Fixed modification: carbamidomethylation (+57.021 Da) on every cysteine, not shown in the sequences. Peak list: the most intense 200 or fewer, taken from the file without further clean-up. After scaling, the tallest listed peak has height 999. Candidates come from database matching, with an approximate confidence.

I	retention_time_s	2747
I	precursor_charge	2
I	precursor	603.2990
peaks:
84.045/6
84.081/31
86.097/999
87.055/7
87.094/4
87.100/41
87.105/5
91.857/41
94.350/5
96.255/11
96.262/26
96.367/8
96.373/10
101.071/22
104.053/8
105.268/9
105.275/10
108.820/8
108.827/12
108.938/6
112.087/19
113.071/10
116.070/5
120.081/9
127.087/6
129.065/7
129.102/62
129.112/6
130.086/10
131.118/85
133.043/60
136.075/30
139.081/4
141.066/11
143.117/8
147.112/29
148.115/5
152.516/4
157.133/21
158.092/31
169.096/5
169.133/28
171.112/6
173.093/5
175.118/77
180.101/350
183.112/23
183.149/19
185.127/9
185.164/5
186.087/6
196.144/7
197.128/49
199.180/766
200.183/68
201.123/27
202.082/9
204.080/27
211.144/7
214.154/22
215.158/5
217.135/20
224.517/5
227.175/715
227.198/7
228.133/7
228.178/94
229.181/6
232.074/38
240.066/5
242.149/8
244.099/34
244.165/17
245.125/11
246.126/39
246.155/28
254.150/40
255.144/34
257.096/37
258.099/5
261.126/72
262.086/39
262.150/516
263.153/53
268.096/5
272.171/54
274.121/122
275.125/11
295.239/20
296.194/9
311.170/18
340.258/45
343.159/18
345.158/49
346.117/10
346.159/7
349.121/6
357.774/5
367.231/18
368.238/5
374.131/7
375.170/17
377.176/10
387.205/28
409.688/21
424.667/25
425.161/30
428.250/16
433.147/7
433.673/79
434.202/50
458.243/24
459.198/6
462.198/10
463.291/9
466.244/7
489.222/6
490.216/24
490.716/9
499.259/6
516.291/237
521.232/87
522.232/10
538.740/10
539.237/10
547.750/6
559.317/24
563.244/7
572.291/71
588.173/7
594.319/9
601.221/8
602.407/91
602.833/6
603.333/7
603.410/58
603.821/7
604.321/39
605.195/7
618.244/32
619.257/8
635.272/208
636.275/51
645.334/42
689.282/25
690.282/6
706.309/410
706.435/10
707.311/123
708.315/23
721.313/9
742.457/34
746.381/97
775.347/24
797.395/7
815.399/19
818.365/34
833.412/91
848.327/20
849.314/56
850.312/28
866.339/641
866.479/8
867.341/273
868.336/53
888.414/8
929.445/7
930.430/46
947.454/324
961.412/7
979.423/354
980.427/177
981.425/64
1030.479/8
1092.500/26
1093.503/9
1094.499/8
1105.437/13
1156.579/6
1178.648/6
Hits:
#1 LLICANSGDSR (0.99)
Modified residues: only the fixed ones
Error: -3.0 ppm
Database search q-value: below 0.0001
Taxon: Saccharomyces cerevisiae
Measured neutral mass: 1204.583 Da
Residues the ladder does not order: none
Ions assigned: 86.097 imm L/I, 87.055 imm N, 87.100 imm L/I+i, 112.087 imm R-17, 129.112 imm R, 133.043 imm C(cam), 158.092 y1-17, 175.118 y1, 186.087 internal-AN, 199.180 a2, 200.183 a2+i, 202.082 internal-NS, 204.080 internal-CA-28, 227.175 b2, 228.178 b2+i, 229.181 b2+2i, 232.074 internal-CA, 245.125 y2-17, 246.126 internal-IC-28, 262.150 y2, 263.153 y2+i, 274.121 internal-IC, 275.125 internal-IC+i, 340.258 b3, 345.158 internal-ICA, 346.117 internal-CAN, 346.159 internal-ICA+i, 374.131 internal-NSGD, 377.176 y3, 387.205 internal-LIC, 424.667 y8-18(2+), 425.161 y8-17(2+), 433.147 internal-CANS, 433.673 y8(2+), 434.202 y4, 458.243 internal-LICA, 459.198 internal-ICAN, 490.216 y9(2+), 490.716 y9(2+)+i, 521.232 y5, 522.232 y5+i, 618.244 y6-17, 635.272 y6, 636.275 y6+i, 689.282 y7-17, 690.282 y7-17+i, 706.309 y7, 707.311 y7+i, 708.315 y7+2i, 848.327 y8-18, 849.314 y8-17, 850.312 y8-17+i, 866.339 y8, 867.341 y8+i, 961.412 y9-18, 979.423 y9, 980.427 y9+i, 981.425 y9+2i, 1092.500 y10, 1093.503 y10+i, 1094.499 y10+2i

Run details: The biological source of the sample is Saccharomyces cerevisiae. Sample details: strain: S288c (ATCC 204508); material: tryptic digest of whole cells with spiked-in protein digests; spike-in mixture: sample 1. Proteins were subjected to digestion with trypsin. The instrument was Q Exactive, and the fragmentation method was HCD.